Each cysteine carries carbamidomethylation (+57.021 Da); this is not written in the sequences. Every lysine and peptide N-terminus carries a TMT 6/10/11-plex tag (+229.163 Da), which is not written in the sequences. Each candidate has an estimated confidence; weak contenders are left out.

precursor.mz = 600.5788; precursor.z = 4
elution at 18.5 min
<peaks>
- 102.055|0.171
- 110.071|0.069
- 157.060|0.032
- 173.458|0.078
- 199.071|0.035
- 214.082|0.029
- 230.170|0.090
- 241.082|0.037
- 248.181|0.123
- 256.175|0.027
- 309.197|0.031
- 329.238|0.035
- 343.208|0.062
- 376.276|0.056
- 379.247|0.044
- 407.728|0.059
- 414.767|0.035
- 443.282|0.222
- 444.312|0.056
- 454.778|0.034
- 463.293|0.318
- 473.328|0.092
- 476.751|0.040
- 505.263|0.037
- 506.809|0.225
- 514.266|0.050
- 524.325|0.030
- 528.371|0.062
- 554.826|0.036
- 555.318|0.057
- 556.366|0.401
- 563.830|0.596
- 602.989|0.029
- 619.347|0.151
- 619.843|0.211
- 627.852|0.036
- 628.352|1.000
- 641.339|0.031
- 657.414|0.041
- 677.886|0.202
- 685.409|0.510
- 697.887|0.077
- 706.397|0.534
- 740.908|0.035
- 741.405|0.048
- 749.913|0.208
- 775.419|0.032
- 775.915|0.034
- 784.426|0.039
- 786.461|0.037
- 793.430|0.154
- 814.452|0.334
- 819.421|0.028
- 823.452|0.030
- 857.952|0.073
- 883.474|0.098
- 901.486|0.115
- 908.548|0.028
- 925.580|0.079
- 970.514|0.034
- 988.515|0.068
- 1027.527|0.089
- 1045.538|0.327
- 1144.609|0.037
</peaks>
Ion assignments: 102.055 (E immonium); 230.170 (cleaved tag); 309.197 (y7+++); 329.238 (b1); 376.276 (y1); 379.247 (y5++); 414.767 (y6++); 443.282 (b2); 454.778 (y7-NH3++); 463.293 (y7++); 473.328 (y2); 506.809 (y8++); 528.371 (a3); 554.826 (y9-H2O++); 555.318 (y9-NH3++); 556.366 (b3); 563.830 (y9++); 619.347 (y10-H2O++); 619.843 (y10-NH3++); 628.352 (y10++); 657.414 (a4); 677.886 (y11++); 685.409 (b4); 697.887 (y12-NH3++); 706.397 (y12++); 740.908 (y13-H2O++); 741.405 (y13-NH3++); 749.913 (y13++); 784.426 (y14-H2O++); 786.461 (a5); 793.430 (y14++); 814.452 (b5); 857.952 (y15++); 883.474 (b6-H2O); 901.486 (b6); 908.548 (y7-NH3); 925.580 (y7); 988.515 (b7); 1027.527 (b8-H2O); 1045.538 (b8); 1144.609 (b9)
Best match: VNLEESSGVENSPAGARPK
Conf.: confident
Alternative assignments: n/a
Modified residues: only the fixed ones; Formula: C96[13C]8H173N27[15N]2O35; Monoisotopic mass: 2398.2858 Da; Share of listed intensity explained: 87%; Bond coverage: 16 of 18; Protein match: Sec1 family domain-containing protein 1 (SCFD1, Q8WVM8); Protein positions: 292-310; Neutral mass: 2398.286 Da

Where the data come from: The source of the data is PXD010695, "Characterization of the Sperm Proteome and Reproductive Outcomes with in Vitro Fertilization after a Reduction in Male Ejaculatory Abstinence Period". Organism: Homo sapiens. Recorded for this sample: material: sperm from semen; clinical group: normal. The enzyme used for digestion was trypsin. Setup: Orbitrap Fusion, HCD.